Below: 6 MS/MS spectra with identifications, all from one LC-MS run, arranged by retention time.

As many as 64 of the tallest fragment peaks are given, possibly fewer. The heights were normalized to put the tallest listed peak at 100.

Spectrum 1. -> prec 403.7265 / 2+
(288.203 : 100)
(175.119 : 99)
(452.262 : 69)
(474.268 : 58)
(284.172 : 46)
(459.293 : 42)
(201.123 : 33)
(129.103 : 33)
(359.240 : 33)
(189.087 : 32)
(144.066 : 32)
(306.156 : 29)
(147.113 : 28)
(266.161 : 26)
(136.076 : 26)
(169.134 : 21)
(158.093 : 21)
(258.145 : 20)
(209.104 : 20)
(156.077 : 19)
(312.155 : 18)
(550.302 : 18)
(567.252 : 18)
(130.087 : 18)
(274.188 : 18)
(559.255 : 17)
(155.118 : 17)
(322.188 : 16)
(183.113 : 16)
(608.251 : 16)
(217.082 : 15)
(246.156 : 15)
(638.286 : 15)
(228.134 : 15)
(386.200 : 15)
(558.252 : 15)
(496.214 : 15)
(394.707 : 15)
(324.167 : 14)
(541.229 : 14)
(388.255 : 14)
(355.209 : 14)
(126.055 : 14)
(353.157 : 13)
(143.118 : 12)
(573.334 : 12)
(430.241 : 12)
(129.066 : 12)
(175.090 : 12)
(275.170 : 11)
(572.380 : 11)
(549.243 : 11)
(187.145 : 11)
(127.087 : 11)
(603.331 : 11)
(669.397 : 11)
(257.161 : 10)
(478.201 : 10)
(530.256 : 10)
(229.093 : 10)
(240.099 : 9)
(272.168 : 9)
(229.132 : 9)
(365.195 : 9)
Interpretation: M[Oxidation]SIALQK
Certainty: 90%
Runners-up: -
Intensity explained: 14% | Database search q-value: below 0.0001
Fragment assignments: 129.103 y1-H2O; 130.087 y1-NH3; 147.113 y1; 257.161 y2-H2O; 258.145 y2-NH3; 275.170 y2; 388.255 y3; 459.293 y4; 572.380 y5
Probably co-isolated: AGHTEAAVDLAR (3+), giving 129.066 b2; 175.119 y1; 246.156 y2; 359.240 y3; 474.268 y4; 496.214 b5; 567.252 b6; 573.334 y5; 638.286 b7

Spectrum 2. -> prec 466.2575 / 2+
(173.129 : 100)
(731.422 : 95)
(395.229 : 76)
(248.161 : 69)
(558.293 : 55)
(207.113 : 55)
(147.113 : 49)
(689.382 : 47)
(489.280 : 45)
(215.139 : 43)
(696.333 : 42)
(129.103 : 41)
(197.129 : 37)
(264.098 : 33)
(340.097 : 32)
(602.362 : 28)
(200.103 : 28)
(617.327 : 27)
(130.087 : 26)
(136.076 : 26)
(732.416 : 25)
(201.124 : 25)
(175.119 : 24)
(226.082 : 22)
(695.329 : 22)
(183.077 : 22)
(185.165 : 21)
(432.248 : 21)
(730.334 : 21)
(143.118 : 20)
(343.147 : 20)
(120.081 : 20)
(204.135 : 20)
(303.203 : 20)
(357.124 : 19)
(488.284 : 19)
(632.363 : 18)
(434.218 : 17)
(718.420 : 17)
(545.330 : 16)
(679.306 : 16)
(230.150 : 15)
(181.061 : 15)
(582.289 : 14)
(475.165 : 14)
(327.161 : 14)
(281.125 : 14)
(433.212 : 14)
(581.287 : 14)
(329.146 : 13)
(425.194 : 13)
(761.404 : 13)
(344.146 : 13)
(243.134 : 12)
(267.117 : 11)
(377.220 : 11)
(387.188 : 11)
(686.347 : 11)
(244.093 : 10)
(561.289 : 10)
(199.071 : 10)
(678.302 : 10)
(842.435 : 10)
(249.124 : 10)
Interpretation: EIGSLEVGK
Certainty: 99%
Runners-up: -
Intensity explained: 20% | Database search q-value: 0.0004
Fragment assignments: 129.103 y1-H2O; 130.087 y1-NH3; 147.113 y1; 204.135 y2; 215.139 a2; 243.134 b2; 303.203 y3; 387.188 b4; 432.248 y4; 545.330 y5; 632.363 y6; 689.382 y7

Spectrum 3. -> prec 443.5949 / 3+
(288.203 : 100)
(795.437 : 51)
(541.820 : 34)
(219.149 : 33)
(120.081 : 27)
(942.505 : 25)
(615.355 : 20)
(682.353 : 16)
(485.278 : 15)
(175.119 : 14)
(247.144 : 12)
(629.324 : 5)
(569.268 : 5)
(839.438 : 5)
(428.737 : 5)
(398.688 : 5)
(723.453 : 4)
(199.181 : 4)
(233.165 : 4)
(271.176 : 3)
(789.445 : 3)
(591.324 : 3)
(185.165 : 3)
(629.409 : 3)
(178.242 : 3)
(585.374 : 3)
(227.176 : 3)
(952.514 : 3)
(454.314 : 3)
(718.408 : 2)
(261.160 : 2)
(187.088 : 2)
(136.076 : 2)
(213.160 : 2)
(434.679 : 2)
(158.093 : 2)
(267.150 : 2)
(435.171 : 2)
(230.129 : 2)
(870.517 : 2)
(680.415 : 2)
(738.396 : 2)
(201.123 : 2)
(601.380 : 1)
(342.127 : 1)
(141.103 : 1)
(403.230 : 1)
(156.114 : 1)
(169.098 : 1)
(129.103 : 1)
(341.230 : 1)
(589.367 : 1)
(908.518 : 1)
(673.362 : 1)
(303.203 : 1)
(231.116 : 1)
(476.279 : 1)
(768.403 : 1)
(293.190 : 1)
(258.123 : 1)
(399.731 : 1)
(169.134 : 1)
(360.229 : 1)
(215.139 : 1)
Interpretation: VFLLARPEDIR
Certainty: 99%
Runners-up: -
Intensity explained: 64% | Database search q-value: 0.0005
Fragment assignments: 120.081 immonium F; 158.093 y1-NH3; 175.119 y1; 199.181 LL-CO internal; 219.149 a2; 227.176 LL internal; 233.165 FL-CO internal; 247.144 b2; 261.160 FL internal; 271.176 y2-NH3; 288.203 y2; 341.230 LAR internal; 342.127 PED internal; 360.229 b3; 403.230 y3; 428.737 y7^2; 454.314 LLAR internal; 485.278 y8^2; 541.820 y9^2; 615.355 y10^2; 629.324 y5; 768.403 y6-NH3; 839.438 y7-NH3; 952.514 y8-NH3

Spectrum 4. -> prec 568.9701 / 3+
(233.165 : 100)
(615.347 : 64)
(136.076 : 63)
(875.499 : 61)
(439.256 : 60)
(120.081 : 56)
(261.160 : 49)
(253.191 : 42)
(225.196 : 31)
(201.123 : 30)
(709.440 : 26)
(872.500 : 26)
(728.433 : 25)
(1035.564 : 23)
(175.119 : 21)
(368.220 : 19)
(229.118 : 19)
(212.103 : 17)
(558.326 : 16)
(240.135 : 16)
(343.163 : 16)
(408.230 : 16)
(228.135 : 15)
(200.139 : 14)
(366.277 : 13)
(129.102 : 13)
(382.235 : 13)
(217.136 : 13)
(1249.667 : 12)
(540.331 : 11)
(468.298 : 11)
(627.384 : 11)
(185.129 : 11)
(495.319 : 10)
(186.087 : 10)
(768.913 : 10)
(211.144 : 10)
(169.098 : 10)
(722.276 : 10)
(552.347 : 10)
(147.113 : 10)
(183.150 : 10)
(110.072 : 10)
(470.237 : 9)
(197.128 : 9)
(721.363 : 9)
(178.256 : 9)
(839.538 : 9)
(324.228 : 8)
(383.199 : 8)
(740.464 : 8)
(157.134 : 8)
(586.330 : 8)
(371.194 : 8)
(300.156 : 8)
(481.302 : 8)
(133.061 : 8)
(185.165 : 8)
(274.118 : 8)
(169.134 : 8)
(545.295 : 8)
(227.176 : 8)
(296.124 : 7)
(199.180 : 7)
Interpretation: VENLDVYYGAIHALK
Certainty: 99%
Runners-up: -
Intensity explained: 22% | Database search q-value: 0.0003
Fragment assignments: 110.072 immonium H; 129.102 y1-H2O; 136.076 immonium Y; 147.113 y1; 201.123 a2; 229.118 b2; 343.163 b3; 468.298 y4; 709.440 y7; 872.500 y8; 1035.564 y9; 1249.667 y11

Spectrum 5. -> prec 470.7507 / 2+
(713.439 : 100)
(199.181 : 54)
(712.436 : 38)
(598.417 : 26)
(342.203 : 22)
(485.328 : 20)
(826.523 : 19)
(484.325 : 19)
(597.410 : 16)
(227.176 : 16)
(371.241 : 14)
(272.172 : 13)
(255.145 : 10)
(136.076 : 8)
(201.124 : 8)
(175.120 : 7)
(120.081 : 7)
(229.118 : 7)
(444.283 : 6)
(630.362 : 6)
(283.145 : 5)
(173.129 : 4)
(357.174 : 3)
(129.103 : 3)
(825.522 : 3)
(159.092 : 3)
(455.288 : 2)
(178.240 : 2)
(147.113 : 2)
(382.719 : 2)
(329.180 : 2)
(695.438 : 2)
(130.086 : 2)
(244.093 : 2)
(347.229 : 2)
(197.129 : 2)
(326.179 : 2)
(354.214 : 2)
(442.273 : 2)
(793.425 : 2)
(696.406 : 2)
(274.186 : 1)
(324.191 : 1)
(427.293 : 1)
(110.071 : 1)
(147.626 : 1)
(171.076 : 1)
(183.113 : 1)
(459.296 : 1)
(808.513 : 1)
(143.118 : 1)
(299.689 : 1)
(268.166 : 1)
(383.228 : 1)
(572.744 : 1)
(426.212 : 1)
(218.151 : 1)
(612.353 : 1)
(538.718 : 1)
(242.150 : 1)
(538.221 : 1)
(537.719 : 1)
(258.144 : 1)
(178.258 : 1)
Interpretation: FYWPSLK
Certainty: 90%
Runners-up: -
Intensity explained: 9% | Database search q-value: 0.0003
Fragment assignments: 120.081 immonium F; 129.103 y1-H2O; 130.086 y1-NH3; 136.076 immonium Y; 147.113 y1; 159.092 immonium W; 283.145 a2; 347.229 y3; 444.283 y4; 612.353 y5-H2O; 630.362 y5; 793.425 y6
Probably co-isolated: LLDLLVPR (2+), giving 175.120 y1; 227.176 b2; 272.172 y2; 342.203 b3; 371.241 y3; 455.288 b4; 484.325 y4; 597.410 y5; 712.436 y6; 825.522 y7

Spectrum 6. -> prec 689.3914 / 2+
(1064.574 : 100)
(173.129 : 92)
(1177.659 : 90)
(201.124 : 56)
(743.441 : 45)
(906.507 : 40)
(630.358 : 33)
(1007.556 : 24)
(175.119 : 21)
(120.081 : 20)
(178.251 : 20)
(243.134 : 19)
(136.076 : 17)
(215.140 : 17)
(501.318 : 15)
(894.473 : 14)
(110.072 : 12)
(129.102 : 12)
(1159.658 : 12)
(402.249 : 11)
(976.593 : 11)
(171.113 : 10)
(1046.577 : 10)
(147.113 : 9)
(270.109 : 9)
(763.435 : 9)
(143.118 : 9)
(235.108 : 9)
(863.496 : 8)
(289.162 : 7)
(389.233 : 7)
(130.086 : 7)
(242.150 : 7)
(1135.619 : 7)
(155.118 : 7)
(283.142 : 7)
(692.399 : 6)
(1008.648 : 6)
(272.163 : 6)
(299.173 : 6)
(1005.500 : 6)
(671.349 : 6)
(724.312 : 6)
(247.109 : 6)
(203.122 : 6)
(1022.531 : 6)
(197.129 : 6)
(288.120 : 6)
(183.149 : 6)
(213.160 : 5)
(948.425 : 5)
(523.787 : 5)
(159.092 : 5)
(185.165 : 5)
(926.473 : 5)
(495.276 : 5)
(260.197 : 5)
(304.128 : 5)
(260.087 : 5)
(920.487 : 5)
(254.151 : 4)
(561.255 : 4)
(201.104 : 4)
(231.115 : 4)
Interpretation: TVLGTYLEVLNR
Certainty: 99%
Runners-up: -
Intensity explained: 68% | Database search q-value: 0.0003
Fragment assignments: 136.076 immonium Y; 143.118 LG-CO internal; 171.113 LG internal; 173.129 a2; 175.119 y1; 185.165 VL-CO internal; 201.124 b2; 213.160 VL internal; 215.140 LE-CO internal; 243.134 LE internal; 254.151 LGT-H2O internal; 272.163 LGT internal; 289.162 y2; 402.249 y3; 495.276 y8-H2O^2; 501.318 y4; 523.787 y9-H2O^2; 630.358 y5; 743.441 y6; 906.507 y7; 1007.556 y8; 1064.574 y9; 1159.658 y10-H2O; 1177.659 y10

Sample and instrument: Taxonomy: Moorella thermoacetica ATCC 39073. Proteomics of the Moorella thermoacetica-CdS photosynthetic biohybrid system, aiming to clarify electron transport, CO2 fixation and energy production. Recorded for this sample: strain: ATCC 39073. The proteins were cleaved with trypsin. Spectra were recorded on Orbitrap Fusion Lumos using HCD fragmentation.